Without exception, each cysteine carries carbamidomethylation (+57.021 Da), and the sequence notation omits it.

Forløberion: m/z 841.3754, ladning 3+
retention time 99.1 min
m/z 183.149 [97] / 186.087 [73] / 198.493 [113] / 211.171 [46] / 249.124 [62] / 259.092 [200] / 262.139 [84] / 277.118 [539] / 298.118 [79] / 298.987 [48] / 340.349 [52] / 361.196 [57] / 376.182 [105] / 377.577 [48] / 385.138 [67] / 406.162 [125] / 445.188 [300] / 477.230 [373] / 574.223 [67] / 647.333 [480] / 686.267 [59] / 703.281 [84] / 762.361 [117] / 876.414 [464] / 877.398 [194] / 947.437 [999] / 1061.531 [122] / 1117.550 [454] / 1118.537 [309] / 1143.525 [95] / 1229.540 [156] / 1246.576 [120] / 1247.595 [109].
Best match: [-17.0265]-QWFEESGMINAEGLANDGLTNDK (0.99)
Modified residues: cyclisation to pyroglutamate on the N-terminus
Elemental formula: C108H160N28O40S
Calculated monoisotopic mass: 2521.1067 Da
Error: -0.9 ppm
Protein match: Glycoside hydrolase family 76 protein (SMACR_00173, A0A8S8ZCU4)
Organism: Sordaria macrospora
Precursor neutral mass: 2521.104 Da
Residues the ladder does not order: Q1-W2, S6-A11, G13-L14, G18-L19, D22-K23
Annotated peaks:
m/z 183.149 [97] <?> / 186.087 [73] <int(NA)> / 198.493 [113] <?> / 211.171 [46] <?> / 249.124 [62] <int(FE-28)> / 259.092 [200] <int(EE)> / 262.139 [84] <y2> / 277.118 [539] <int(FE)> / 298.118 [79] <b2> / 298.987 [48] <?> / 340.349 [52] <?> / 361.196 [57] <?> / 376.182 [105] <y3> / 377.577 [48] <?> / 385.138 [67] <?> / 406.162 [125] <int(FEE)> / 445.188 [300] <b3> / 477.230 [373] <y4> / 574.223 [67] <b4> / 647.333 [480] <y6> / 686.267 [59] <?> / 703.281 [84] <b5> / 762.361 [117] <y7> / 876.414 [464] <y8> / 877.398 [194] <?> / 947.437 [999] <y9> / 1061.531 [122] <?> / 1117.550 [454] <y11> / 1118.537 [309] <?> / 1143.525 [95] <?> / 1229.540 [156] <?> / 1246.576 [120] <y12> / 1247.595 [109] <?>.

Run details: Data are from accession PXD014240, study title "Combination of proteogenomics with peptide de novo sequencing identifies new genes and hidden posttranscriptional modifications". Sample source (organism): Sordaria macrospora. Sample details: strain: R19027 (wild type); genotype: wild type; genome: PRJNA391581; material: mycelium; time: 7 days; medium: BMM liquid medium; method: trypsin digestion, pH 8. Protein cleavage by trypsin.